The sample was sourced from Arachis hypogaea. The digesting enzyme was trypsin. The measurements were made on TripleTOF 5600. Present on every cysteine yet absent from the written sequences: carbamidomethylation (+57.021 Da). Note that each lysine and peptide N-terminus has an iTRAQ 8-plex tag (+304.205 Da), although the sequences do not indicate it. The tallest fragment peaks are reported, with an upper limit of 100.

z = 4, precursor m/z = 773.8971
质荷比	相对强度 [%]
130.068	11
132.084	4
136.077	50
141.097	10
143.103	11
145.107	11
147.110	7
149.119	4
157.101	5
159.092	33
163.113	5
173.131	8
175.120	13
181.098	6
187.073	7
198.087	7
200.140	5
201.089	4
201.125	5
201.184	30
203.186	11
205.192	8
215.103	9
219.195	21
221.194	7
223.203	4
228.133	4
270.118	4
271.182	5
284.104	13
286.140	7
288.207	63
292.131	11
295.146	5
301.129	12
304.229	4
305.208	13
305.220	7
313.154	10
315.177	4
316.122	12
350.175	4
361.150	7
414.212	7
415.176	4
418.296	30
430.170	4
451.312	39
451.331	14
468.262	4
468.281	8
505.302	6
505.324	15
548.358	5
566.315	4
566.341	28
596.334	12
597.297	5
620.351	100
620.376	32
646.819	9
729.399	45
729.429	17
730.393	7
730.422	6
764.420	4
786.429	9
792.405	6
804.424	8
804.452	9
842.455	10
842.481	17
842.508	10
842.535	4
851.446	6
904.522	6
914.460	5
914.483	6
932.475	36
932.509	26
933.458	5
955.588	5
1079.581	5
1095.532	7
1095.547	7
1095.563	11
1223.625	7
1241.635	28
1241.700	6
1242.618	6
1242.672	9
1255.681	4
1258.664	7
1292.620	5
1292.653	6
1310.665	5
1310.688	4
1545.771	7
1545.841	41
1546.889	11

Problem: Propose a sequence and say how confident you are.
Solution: LSDPSQYQSIVDAEWNIIYDK
Reliability: confident
Not ruled out: none

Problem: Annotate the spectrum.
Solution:
620.351  b3
136.077  imm(Y)
729.399  y3
451.312  y1
159.092  imm(W)
418.296  b1
566.341  y2
932.509  b6
842.481  y4
505.324  b2
1095.563  b7
786.429  b5-H2O
804.452  b5
286.140  internal VDA
414.212  internal WNI
1223.625  b8
1292.653  b9-H2O
914.483  b6-H2O
955.588  y5
1310.665  b9
430.170  internal EWN
1255.681  y7